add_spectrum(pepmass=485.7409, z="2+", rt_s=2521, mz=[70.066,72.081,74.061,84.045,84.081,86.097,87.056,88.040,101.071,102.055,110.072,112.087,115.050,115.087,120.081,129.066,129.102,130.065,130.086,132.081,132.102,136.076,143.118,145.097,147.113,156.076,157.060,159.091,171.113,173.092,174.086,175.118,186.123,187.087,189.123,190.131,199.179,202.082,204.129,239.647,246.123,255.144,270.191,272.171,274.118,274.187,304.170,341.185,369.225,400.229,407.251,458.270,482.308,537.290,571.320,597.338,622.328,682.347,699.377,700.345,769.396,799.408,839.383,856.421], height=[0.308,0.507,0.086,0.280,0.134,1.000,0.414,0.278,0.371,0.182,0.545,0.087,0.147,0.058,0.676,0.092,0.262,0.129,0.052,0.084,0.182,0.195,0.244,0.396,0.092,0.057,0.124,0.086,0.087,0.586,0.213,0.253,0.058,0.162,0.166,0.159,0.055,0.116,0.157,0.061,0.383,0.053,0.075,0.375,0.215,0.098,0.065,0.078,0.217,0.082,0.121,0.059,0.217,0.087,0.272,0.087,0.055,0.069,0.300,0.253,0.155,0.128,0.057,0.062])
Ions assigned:
Imm-L/I	86.097
a1	87.056
Imm-R-NH3	112.087
Imm-F	120.081
y1	132.102
Imm-Y	136.076
y2-H2O	171.113
a2	174.086
y2	189.123
b2	202.082
y5	622.328
y6	769.396
b7	839.383
y7	856.421
Sequences that fit:
- NSFRYNGL (70%)
- other (30%)
Observed mass: 969.467 Da

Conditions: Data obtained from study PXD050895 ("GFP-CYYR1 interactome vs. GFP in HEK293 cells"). Taxonomy: Homo sapiens. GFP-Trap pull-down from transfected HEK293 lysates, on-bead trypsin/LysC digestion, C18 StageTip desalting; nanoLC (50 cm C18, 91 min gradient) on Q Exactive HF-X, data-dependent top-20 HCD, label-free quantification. Recorded for this sample: strain: HEK293; material: cell lysate; extract: GFP-Trap affinity pull-down. The proteins had been digested by trypsin. Acquisition: HCD on Q Exactive HF-X.